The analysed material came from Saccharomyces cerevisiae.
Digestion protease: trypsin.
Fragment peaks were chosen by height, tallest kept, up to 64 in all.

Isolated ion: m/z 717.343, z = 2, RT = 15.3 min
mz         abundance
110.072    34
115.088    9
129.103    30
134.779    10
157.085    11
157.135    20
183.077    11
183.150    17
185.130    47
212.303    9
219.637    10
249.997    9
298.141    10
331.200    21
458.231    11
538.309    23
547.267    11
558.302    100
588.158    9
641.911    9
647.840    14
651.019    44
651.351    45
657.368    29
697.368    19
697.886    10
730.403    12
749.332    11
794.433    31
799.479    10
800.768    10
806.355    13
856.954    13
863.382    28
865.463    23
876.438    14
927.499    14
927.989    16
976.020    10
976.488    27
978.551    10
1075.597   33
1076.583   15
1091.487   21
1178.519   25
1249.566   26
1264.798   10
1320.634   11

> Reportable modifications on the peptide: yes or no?
None to report.

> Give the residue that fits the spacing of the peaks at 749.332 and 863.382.
The residue matching the gap of 114.050 is asparagine (N), residue mass 114.043.

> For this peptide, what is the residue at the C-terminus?
Lysine, i.e. K.

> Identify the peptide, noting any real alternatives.
1. IAASDINSDSEPSK	very strong, 99%

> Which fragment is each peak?
129.103 y1-H2O, 157.135 a2, 185.130 b2, 331.200 y3, 458.231 b5, 547.267 y5, 749.332 y7, 863.382 y8, 1091.487 y10, 1178.519 y11, 1249.566 y12